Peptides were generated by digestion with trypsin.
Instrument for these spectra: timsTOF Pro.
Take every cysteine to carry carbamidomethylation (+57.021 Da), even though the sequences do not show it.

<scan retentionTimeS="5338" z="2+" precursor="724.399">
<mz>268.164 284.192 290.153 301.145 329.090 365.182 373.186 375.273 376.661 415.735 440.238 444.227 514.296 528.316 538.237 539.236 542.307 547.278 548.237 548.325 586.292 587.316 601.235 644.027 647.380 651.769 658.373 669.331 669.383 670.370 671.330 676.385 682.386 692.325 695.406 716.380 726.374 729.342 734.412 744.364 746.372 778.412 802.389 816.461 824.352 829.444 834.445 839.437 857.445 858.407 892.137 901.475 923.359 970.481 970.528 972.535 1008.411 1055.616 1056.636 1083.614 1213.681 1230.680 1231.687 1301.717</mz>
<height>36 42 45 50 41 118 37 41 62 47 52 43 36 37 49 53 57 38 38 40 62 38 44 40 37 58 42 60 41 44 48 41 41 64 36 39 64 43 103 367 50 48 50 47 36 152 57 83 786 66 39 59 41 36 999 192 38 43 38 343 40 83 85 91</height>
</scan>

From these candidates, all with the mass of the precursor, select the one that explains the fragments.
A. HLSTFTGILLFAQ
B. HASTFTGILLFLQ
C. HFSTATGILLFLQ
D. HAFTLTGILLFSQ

Choice A (HLSTFTGILLFAQ). Looking at matched b and y ions, we get 9 for A, 1 for B, 1 for C and 1 for D.

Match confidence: almost certain
Peak assignments:
365.182 → y(3)
586.292 → b(5)
744.364 → b(7)
857.445 → b(8)
970.528 → b(9)
1083.614 → b(10)
542.307 → b(10)²⁺
1230.680 → b(11)
1301.717 → b(12)
669.331 → b(6)-H2O
839.437 → b(8)-H2O
1055.616 → a(10)
1231.687 → b(11) 13C